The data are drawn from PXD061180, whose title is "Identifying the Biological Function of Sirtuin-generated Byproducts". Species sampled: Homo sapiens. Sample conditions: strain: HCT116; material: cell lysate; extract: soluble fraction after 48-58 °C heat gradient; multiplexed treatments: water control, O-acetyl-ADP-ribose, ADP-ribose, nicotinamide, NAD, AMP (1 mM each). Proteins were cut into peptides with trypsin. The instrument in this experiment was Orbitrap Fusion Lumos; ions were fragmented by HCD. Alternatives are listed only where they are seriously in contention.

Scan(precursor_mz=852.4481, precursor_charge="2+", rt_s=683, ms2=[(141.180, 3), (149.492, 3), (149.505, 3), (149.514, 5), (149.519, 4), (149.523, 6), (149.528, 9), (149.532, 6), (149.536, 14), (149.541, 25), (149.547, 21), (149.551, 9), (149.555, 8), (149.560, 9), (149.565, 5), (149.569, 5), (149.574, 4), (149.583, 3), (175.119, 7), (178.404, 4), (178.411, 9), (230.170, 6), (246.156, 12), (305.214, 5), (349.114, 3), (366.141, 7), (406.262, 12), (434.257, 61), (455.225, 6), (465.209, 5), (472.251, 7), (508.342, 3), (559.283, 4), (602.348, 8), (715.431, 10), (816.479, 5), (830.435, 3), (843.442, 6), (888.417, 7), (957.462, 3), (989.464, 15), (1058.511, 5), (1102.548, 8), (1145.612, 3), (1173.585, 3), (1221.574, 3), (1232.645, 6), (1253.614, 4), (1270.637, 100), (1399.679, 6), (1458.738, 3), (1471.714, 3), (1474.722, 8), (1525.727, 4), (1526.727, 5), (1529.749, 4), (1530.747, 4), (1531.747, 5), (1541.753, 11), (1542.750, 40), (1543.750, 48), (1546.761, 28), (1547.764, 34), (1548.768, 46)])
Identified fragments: 175.119 is y1, 246.156 is y2, 472.251 is y4, 559.283 is y5, 888.417 is y8, 989.464 is y9, 1102.548 is y10, 1173.585 is y11, 1270.637 is y12, 434.257 is b1, 602.348 is b3, 715.431 is b4, 816.479 is b5, 1145.612 is b8, 1232.645 is b9, 1458.738 is b11, 455.225 is y4-17, 1253.614 is y12-17, 406.262 is a1, 843.442 is precursor-18^2, 305.214 is cleaved tag
Proposed sequence: [TMTpro]-EPAITSQNSPEAR
Probability correct: 99%
Monoisotopic mass: 1702.8811 Da | Intensity explained: 40% | Bond coverage: 9 of 12 | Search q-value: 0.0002 | Protein: Transcription elongation factor A protein 1 (TCEA1, P23193) | Location: 92-104 | Observed mass: 1702.882 Da | Residues the ladder does not order: S6-N8, P10-E11